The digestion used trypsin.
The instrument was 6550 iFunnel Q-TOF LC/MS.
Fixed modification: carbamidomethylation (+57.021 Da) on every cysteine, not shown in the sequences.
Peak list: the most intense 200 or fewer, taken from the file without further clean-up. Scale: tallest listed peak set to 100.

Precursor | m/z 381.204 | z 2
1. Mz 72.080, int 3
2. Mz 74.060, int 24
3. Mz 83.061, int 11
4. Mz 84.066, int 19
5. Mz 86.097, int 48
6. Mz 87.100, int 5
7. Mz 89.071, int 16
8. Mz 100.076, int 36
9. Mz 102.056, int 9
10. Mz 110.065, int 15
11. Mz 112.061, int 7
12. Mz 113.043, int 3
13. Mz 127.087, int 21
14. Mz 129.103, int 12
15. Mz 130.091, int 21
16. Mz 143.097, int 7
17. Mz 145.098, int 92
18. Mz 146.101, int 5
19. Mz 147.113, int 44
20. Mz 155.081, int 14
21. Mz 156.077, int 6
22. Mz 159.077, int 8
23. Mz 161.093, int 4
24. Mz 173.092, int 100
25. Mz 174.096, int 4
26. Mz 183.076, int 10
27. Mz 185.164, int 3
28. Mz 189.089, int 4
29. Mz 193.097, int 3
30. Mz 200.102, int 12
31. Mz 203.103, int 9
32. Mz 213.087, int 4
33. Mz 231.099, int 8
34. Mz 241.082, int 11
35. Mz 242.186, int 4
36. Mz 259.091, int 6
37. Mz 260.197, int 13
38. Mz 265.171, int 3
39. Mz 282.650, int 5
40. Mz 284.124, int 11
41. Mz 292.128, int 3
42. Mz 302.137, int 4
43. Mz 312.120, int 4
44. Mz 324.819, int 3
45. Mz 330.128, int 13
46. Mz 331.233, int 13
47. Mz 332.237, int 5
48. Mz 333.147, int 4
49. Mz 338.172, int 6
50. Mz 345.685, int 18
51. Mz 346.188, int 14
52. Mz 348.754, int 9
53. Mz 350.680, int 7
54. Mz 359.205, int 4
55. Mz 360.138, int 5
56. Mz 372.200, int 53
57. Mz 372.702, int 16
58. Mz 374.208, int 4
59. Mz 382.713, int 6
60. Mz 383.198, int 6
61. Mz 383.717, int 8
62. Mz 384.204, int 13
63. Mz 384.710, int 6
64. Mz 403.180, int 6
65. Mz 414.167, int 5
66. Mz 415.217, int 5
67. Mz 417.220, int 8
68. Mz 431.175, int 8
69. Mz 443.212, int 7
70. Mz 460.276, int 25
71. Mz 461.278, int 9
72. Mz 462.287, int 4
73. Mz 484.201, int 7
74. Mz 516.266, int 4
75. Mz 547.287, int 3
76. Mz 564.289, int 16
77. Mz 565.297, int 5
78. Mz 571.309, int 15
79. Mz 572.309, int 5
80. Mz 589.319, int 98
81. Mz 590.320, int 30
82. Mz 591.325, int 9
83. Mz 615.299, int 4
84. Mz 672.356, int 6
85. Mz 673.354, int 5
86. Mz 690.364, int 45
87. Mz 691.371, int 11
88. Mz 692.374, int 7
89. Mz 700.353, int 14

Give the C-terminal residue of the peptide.
Residue: lysine (K).

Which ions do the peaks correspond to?
173.092	b2
589.319	y5
145.098	a2
372.200	prec-H2O(2+)
86.097	L/I immonium
690.364	y6
147.113	y1
590.320	y5+i
460.276	y4
74.060	T immonium
345.685	y6(2+)
372.702	prec-H2O(2+)+i
571.309	y5-H2O
155.081	b2-H2O
346.188	y6(2+)+i
330.128	EEA internal
260.197	y2
331.233	y3
129.103	y1-H2O
284.124	b3-H2O
691.371	y6+i
241.082	EE-H2O internal
461.278	y4+i
203.103	TE-CO internal
102.056	E immonium
591.325	y5+2i
231.099	TE internal
431.175	b4
692.374	y6+2i
484.201	b5-H2O
443.212	EEAI internal
403.180	a4
259.091	EE internal
672.356	y6-H2O
146.101	a2+i
360.138	TEE internal
332.237	y3+i
572.309	y5-H2O+i
87.100	L/I immonium+i
673.354	y6-H2O+i
615.299	b6
174.096	b2+i
302.137	b3
213.087	TE-H2O internal
312.120	EEA-H2O internal
242.186	y2-H2O

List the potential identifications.
- ATEEAIK (99%)

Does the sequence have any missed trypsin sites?
No.